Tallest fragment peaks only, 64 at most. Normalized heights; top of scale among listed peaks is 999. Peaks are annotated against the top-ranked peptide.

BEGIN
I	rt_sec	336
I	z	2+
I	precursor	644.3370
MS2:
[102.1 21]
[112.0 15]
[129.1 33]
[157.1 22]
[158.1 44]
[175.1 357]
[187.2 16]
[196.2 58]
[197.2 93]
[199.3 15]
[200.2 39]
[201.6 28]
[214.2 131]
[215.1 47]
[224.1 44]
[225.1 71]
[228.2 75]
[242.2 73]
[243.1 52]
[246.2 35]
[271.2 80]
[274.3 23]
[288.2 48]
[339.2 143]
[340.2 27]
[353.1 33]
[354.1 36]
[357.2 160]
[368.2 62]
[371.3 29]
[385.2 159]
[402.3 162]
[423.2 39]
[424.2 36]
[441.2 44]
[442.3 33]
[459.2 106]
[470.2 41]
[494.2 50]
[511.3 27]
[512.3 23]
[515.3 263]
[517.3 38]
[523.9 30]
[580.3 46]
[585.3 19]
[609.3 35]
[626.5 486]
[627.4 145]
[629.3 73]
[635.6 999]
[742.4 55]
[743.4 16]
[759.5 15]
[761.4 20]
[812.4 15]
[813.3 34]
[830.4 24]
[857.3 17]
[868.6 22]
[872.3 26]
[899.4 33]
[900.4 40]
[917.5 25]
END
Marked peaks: 157.1 -> y1-H2O | 158.1 -> y1-NH3 | 175.1 -> y1 | 214.2 -> a2 | 224.1 -> b2-H2O | 225.1 -> b2-NH3 | 242.2 -> b2 | 353.1 -> b3-H2O | 354.1 -> b3-NH3 | 371.3 -> b3 | 385.2 -> y3-NH3 | 402.3 -> y3 | 441.2 -> b4-NH3 | 459.2 -> y8²⁺ | 511.3 -> b5-H2O | 517.3 -> y4 | 629.3 -> y5-NH3 | 635.6 -> p-H2O²⁺ | 742.4 -> y6-NH3 | 812.4 -> y7-H2O | 830.4 -> y7 | 899.4 -> y8-H2O | 900.4 -> y8-NH3 | 917.5 -> y8
Best candidate: QLESAIEDARR
Reliability: 0.99
Modified residues: none | Chemical formula: C52H90N18O20 | Mass error: +1.2 ppm | Matched intensity: 52% | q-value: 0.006 | Neutral mass: 1286.659 Da | Residues whose order the peaks leave open: Q1-L2, A5-E7, A9-R10

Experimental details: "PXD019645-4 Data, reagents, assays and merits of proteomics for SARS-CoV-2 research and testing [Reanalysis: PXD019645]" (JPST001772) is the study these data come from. Protease: trypsin. The mass spectrometer used for acquisition was Orbitrap Fusion Lumos. Low-resolution MS/MS; allow 0.5 m/z on fragment masses.